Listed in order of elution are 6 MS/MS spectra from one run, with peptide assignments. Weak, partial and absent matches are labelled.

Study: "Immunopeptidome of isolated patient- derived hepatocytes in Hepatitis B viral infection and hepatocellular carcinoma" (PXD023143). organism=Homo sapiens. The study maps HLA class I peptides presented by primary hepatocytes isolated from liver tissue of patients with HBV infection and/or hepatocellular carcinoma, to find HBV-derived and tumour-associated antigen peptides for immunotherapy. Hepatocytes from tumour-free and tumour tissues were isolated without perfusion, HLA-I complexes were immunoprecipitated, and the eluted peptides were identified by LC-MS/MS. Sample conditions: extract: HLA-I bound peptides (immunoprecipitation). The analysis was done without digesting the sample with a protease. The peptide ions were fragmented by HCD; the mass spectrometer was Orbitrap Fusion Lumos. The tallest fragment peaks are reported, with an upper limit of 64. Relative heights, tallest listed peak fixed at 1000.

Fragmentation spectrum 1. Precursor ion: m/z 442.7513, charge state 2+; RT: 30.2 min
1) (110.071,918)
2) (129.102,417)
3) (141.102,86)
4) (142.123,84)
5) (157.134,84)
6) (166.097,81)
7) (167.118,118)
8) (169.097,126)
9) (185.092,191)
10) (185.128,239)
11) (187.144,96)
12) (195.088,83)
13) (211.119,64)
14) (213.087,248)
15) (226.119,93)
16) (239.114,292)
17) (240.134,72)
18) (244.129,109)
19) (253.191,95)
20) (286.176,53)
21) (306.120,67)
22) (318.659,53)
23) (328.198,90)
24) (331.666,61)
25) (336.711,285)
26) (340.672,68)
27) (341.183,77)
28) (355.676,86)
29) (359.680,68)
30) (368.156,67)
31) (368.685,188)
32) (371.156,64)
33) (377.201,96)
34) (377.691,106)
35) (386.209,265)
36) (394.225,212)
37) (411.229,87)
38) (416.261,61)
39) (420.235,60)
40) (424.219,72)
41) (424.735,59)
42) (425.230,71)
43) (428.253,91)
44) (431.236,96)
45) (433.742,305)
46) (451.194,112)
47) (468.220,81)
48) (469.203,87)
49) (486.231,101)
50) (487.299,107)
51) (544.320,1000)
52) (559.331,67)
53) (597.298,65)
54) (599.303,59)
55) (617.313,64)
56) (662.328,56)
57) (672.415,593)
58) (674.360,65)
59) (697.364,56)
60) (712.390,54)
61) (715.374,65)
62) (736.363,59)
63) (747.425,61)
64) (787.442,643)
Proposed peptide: PDKGAQRL
Match confidence: confident, 98%
Mods: none
Calculated mass: 883.4876 Da
Assignments:
1) (110.071,918) (n/a)
2) (129.102,417) (n/a)
3) (141.102,86) (n/a)
4) (142.123,84) (n/a)
5) (157.134,84) (n/a)
6) (166.097,81) (n/a)
7) (167.118,118) (n/a)
8) (169.097,126) (n/a)
9) (185.092,191) (a2)
10) (185.128,239) (n/a)
11) (187.144,96) (n/a)
12) (195.088,83) (n/a)
13) (211.119,64) (n/a)
14) (213.087,248) (b2)
15) (226.119,93) (b5-H2O^2)
16) (239.114,292) (n/a)
17) (240.134,72) (n/a)
18) (244.129,109) (int DK)
19) (253.191,95) (n/a)
20) (286.176,53) (n/a)
21) (306.120,67) (n/a)
22) (318.659,53) (n/a)
23) (328.198,90) (y6-NH3^2)
24) (331.666,61) (n/a)
25) (336.711,285) (y6^2)
26) (340.672,68) (n/a)
27) (341.183,77) (b3)
28) (355.676,86) (n/a)
29) (359.680,68) (n/a)
30) (368.156,67) (n/a)
31) (368.685,188) (n/a)
32) (371.156,64) (n/a)
33) (377.201,96) (b7^2)
34) (377.691,106) (n/a)
35) (386.209,265) (n/a)
36) (394.225,212) (y7^2)
37) (411.229,87) (n/a)
38) (416.261,61) (y3)
39) (420.235,60) (n/a)
40) (424.219,72) (n/a)
41) (424.735,59) (n/a)
42) (425.230,71) (n/a)
43) (428.253,91) (n/a)
44) (431.236,96) (n/a)
45) (433.742,305) (precursor-H2O^2)
46) (451.194,112) (n/a)
47) (468.220,81) (n/a)
48) (469.203,87) (n/a)
49) (486.231,101) (n/a)
50) (487.299,107) (y4)
51) (544.320,1000) (y5)
52) (559.331,67) (n/a)
53) (597.298,65) (b6)
54) (599.303,59) (n/a)
55) (617.313,64) (n/a)
56) (662.328,56) (n/a)
57) (672.415,593) (y6)
58) (674.360,65) (n/a)
59) (697.364,56) (n/a)
60) (712.390,54) (n/a)
61) (715.374,65) (n/a)
62) (736.363,59) (n/a)
63) (747.425,61) (n/a)
64) (787.442,643) (y7)

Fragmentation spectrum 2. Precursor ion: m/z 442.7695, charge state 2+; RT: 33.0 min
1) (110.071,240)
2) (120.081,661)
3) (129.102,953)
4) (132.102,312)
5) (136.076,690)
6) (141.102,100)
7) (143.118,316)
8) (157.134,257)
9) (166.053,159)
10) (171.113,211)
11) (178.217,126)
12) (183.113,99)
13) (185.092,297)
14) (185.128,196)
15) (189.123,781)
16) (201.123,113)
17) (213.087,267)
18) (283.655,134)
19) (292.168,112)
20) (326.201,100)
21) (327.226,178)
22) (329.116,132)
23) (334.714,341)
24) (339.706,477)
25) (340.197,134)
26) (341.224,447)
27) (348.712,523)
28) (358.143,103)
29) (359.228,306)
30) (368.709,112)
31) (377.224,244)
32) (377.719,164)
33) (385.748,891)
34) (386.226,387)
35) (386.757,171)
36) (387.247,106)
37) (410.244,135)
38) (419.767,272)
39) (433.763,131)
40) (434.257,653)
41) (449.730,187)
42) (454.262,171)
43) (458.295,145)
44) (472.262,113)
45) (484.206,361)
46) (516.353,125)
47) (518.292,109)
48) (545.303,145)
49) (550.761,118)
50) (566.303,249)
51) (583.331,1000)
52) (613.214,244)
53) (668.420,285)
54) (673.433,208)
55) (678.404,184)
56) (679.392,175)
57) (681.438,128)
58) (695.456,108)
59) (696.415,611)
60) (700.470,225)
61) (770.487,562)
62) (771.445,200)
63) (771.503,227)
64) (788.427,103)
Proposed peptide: NPRSKIGL
Match confidence: fairly confident, 85%
Also possible: something else (doubtful, 15%)
Mods: none
Calculated mass: 883.5240 Da
Assignments:
1) (110.071,240) (n/a)
2) (120.081,661) (n/a)
3) (129.102,953) (n/a)
4) (132.102,312) (y1)
5) (136.076,690) (n/a)
6) (141.102,100) (n/a)
7) (143.118,316) (n/a)
8) (157.134,257) (n/a)
9) (166.053,159) (n/a)
10) (171.113,211) (y2-H2O)
11) (178.217,126) (n/a)
12) (183.113,99) (n/a)
13) (185.092,297) (n/a)
14) (185.128,196) (n/a)
15) (189.123,781) (y2)
16) (201.123,113) (n/a)
17) (213.087,267) (n/a)
18) (283.655,134) (b5-NH3^2)
19) (292.168,112) (b5^2)
20) (326.201,100) (n/a)
21) (327.226,178) (n/a)
22) (329.116,132) (n/a)
23) (334.714,341) (n/a)
24) (339.706,477) (b6-H2O^2)
25) (340.197,134) (b6-NH3^2)
26) (341.224,447) (n/a)
27) (348.712,523) (b6^2)
28) (358.143,103) (n/a)
29) (359.228,306) (n/a)
30) (368.709,112) (b7-NH3^2)
31) (377.224,244) (b7^2)
32) (377.719,164) (n/a)
33) (385.748,891) (y7^2)
34) (386.226,387) (n/a)
35) (386.757,171) (n/a)
36) (387.247,106) (n/a)
37) (410.244,135) (n/a)
38) (419.767,272) (n/a)
39) (433.763,131) (precursor-H2O^2)
40) (434.257,653) (precursor-NH3^2)
41) (449.730,187) (n/a)
42) (454.262,171) (n/a)
43) (458.295,145) (n/a)
44) (472.262,113) (n/a)
45) (484.206,361) (n/a)
46) (516.353,125) (n/a)
47) (518.292,109) (n/a)
48) (545.303,145) (n/a)
49) (550.761,118) (n/a)
50) (566.303,249) (b5-NH3)
51) (583.331,1000) (b5)
52) (613.214,244) (n/a)
53) (668.420,285) (a6)
54) (673.433,208) (y6)
55) (678.404,184) (b6-H2O)
56) (679.392,175) (b6-NH3)
57) (681.438,128) (n/a)
58) (695.456,108) (n/a)
59) (696.415,611) (b6)
60) (700.470,225) (n/a)
61) (770.487,562) (y7)
62) (771.445,200) (n/a)
63) (771.503,227) (n/a)
64) (788.427,103) (n/a)

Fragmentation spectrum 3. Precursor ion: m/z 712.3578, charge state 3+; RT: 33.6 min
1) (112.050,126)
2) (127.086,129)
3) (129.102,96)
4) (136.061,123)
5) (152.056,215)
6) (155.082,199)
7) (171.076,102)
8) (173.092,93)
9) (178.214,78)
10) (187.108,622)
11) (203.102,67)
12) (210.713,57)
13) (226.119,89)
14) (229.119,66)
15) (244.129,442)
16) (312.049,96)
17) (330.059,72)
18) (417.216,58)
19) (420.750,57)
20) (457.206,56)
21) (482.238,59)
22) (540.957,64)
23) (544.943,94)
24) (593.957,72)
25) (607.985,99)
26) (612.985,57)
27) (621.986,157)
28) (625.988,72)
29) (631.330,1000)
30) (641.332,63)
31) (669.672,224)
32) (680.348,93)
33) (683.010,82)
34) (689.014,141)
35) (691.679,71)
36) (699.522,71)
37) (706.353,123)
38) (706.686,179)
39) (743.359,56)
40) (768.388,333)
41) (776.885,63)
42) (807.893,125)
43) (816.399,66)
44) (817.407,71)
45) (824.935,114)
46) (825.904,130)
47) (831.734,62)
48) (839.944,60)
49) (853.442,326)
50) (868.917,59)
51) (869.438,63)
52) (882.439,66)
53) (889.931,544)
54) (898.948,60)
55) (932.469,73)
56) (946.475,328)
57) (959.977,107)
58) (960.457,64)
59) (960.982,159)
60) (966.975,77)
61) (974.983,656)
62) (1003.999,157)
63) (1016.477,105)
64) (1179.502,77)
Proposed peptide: unassigned

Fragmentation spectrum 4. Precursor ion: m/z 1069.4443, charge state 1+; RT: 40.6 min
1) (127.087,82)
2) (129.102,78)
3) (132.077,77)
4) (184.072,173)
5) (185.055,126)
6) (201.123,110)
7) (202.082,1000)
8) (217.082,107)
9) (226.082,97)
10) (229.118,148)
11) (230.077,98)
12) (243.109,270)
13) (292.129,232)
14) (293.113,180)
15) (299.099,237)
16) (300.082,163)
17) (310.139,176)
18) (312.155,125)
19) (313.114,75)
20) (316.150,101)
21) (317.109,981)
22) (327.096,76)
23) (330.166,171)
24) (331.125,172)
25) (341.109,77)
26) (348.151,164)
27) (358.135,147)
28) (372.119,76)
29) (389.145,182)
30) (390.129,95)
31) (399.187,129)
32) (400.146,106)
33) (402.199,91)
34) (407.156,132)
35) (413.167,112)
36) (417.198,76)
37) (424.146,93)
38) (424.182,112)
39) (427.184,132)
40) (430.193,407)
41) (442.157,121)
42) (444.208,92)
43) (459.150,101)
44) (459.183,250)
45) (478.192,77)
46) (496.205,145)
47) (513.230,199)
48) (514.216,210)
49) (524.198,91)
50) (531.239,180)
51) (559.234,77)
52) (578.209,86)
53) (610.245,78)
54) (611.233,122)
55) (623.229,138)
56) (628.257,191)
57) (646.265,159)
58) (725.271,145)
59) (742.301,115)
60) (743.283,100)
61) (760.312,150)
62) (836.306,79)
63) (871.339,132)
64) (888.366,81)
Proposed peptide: SNDDLTNAGY
Match confidence: fairly confident, 85%
Also possible: SNDLDTNAGY (doubtful, 10%)
The order of two neighbouring residues is in doubt.
Mods: none
Calculated mass: 1068.4360 Da
Assignments, assuming the first:
1) (127.087,82) (n/a)
2) (129.102,78) (n/a)
3) (132.077,77) (n/a)
4) (184.072,173) (n/a)
5) (185.055,126) (n/a)
6) (201.123,110) (n/a)
7) (202.082,1000) (b2)
8) (217.082,107) (n/a)
9) (226.082,97) (n/a)
10) (229.118,148) (n/a)
11) (230.077,98) (n/a)
12) (243.109,270) (int NAG)
13) (292.129,232) (y3-H2O)
14) (293.113,180) (n/a)
15) (299.099,237) (n/a)
16) (300.082,163) (n/a)
17) (310.139,176) (y3)
18) (312.155,125) (int DLT-H2O)
19) (313.114,75) (n/a)
20) (316.150,101) (n/a)
21) (317.109,981) (b3)
22) (327.096,76) (n/a)
23) (330.166,171) (int DLT)
24) (331.125,172) (n/a)
25) (341.109,77) (n/a)
26) (348.151,164) (n/a)
27) (358.135,147) (n/a)
28) (372.119,76) (n/a)
29) (389.145,182) (n/a)
30) (390.129,95) (n/a)
31) (399.187,129) (n/a)
32) (400.146,106) (n/a)
33) (402.199,91) (n/a)
34) (407.156,132) (n/a)
35) (413.167,112) (n/a)
36) (417.198,76) (n/a)
37) (424.146,93) (n/a)
38) (424.182,112) (y4)
39) (427.184,132) (n/a)
40) (430.193,407) (n/a)
41) (442.157,121) (n/a)
42) (444.208,92) (int DLTN)
43) (459.150,101) (n/a)
44) (459.183,250) (n/a)
45) (478.192,77) (n/a)
46) (496.205,145) (n/a)
47) (513.230,199) (n/a)
48) (514.216,210) (n/a)
49) (524.198,91) (n/a)
50) (531.239,180) (n/a)
51) (559.234,77) (n/a)
52) (578.209,86) (n/a)
53) (610.245,78) (n/a)
54) (611.233,122) (n/a)
55) (623.229,138) (n/a)
56) (628.257,191) (b6-H2O)
57) (646.265,159) (b6)
58) (725.271,145) (n/a)
59) (742.301,115) (b7-H2O)
60) (743.283,100) (b7-NH3)
61) (760.312,150) (b7)
62) (836.306,79) (n/a)
63) (871.339,132) (b9-NH3)
64) (888.366,81) (b9)

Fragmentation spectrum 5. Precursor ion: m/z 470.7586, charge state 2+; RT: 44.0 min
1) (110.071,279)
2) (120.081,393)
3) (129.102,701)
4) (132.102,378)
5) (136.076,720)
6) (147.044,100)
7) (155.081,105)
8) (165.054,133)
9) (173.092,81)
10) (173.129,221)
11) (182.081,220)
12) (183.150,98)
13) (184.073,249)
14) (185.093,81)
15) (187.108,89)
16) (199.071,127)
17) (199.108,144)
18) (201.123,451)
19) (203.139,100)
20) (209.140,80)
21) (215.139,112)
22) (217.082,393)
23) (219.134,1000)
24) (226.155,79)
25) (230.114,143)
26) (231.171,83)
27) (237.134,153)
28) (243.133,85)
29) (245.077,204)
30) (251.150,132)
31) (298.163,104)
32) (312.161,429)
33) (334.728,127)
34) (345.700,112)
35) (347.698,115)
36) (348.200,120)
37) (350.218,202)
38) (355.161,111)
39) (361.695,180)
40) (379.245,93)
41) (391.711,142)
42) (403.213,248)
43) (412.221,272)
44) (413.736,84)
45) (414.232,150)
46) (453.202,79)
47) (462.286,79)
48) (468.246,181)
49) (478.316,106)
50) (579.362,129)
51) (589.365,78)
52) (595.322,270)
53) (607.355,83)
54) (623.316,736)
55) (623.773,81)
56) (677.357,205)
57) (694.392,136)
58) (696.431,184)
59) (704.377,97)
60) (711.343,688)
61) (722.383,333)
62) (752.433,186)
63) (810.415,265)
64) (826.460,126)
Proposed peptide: DEKLHVTV
Match confidence: leaning, 70%
Also possible: something else (doubtful, 30%)
Assignments:
1) (110.071,279) (immonium H)
2) (120.081,393) (n/a)
3) (129.102,701) (n/a)
4) (132.102,378) (n/a)
5) (136.076,720) (n/a)
6) (147.044,100) (n/a)
7) (155.081,105) (n/a)
8) (165.054,133) (n/a)
9) (173.092,81) (n/a)
10) (173.129,221) (n/a)
11) (182.081,220) (n/a)
12) (183.150,98) (n/a)
13) (184.073,249) (n/a)
14) (185.093,81) (n/a)
15) (187.108,89) (n/a)
16) (199.071,127) (n/a)
17) (199.108,144) (n/a)
18) (201.123,451) (y2-H2O)
19) (203.139,100) (n/a)
20) (209.140,80) (n/a)
21) (215.139,112) (n/a)
22) (217.082,393) (a2)
23) (219.134,1000) (y2)
24) (226.155,79) (n/a)
25) (230.114,143) (n/a)
26) (231.171,83) (n/a)
27) (237.134,153) (n/a)
28) (243.133,85) (n/a)
29) (245.077,204) (b2)
30) (251.150,132) (n/a)
31) (298.163,104) (n/a)
32) (312.161,429) (b5^2)
33) (334.728,127) (n/a)
34) (345.700,112) (n/a)
35) (347.698,115) (n/a)
36) (348.200,120) (n/a)
37) (350.218,202) (int LHV)
38) (355.161,111) (b3-H2O)
39) (361.695,180) (b6^2)
40) (379.245,93) (int KLH)
41) (391.711,142) (n/a)
42) (403.213,248) (b7-H2O^2)
43) (412.221,272) (b7^2)
44) (413.736,84) (n/a)
45) (414.232,150) (n/a)
46) (453.202,79) (n/a)
47) (462.286,79) (n/a)
48) (468.246,181) (b4-H2O)
49) (478.316,106) (int KLHV)
50) (579.362,129) (n/a)
51) (589.365,78) (n/a)
52) (595.322,270) (a5)
53) (607.355,83) (n/a)
54) (623.316,736) (b5)
55) (623.773,81) (n/a)
56) (677.357,205) (n/a)
57) (694.392,136) (a6)
58) (696.431,184) (n/a)
59) (704.377,97) (b6-H2O)
60) (711.343,688) (n/a)
61) (722.383,333) (b6)
62) (752.433,186) (n/a)
63) (810.415,265) (n/a)
64) (826.460,126) (n/a)

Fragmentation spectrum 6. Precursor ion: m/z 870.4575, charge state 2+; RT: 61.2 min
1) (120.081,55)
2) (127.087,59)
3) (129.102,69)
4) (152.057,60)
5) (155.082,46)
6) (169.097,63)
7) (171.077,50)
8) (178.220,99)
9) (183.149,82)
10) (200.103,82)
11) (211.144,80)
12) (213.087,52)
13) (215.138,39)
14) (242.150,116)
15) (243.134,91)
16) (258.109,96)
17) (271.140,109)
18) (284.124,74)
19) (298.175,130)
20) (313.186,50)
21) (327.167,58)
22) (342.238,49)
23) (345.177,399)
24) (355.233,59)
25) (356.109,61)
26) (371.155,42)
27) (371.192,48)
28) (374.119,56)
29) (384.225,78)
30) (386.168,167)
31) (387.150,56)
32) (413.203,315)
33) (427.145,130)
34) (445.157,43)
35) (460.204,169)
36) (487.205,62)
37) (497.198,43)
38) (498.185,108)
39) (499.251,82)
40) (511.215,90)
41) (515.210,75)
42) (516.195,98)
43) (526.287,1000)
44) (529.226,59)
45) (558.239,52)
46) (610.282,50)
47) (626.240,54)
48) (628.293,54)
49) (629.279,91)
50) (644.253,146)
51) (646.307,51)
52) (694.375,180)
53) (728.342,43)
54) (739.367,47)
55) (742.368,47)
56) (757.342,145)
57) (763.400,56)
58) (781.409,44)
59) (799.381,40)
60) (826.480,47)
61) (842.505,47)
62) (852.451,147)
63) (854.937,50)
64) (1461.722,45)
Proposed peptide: no peptide assigned
Some peaks fit a peptide that may have been co-isolated: LPSLDPASA, 1+, precursor 870.46. Ions: 211.14 (b2), 298.18 (b3), 345.18 (y4), 460.20 (y5), 526.29 (b5), 694.38 (b7), 781.41 (b8)